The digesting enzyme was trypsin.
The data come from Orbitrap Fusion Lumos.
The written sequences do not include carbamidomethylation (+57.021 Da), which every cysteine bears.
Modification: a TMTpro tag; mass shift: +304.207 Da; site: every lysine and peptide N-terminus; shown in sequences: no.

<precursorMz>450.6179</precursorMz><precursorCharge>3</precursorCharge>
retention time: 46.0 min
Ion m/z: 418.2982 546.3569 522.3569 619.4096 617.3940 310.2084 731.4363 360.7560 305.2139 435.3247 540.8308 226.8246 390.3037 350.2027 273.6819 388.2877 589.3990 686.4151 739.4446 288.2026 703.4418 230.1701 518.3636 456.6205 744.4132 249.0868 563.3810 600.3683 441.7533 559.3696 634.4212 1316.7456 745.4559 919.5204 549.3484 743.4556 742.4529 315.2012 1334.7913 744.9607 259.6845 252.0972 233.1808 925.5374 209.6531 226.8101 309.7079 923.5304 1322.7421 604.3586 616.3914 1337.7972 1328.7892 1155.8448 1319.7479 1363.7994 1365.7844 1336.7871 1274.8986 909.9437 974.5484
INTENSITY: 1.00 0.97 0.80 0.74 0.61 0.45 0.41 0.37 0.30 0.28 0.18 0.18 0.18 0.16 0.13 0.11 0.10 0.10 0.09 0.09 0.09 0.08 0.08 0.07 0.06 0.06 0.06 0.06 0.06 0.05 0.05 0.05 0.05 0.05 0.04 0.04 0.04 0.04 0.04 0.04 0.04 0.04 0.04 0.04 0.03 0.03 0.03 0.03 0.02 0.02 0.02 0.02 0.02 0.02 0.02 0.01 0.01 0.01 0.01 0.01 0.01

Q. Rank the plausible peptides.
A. LQANPAK, probability 98%

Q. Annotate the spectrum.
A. 522.3569 = y2, 619.4096 = y3, 310.2084 = y3^2, 418.2982 = b1, 546.3569 = b2, 617.3940 = b3, 731.4363 = b4, 600.3683 = b3-17, 390.3037 = a1, 518.3636 = a2, 589.3990 = a3, 703.4418 = a4, 305.2139 = cleaved tag

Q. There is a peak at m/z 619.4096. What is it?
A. m/z 619.4096 = y3; the last 3 residues (PAK), charge 1+.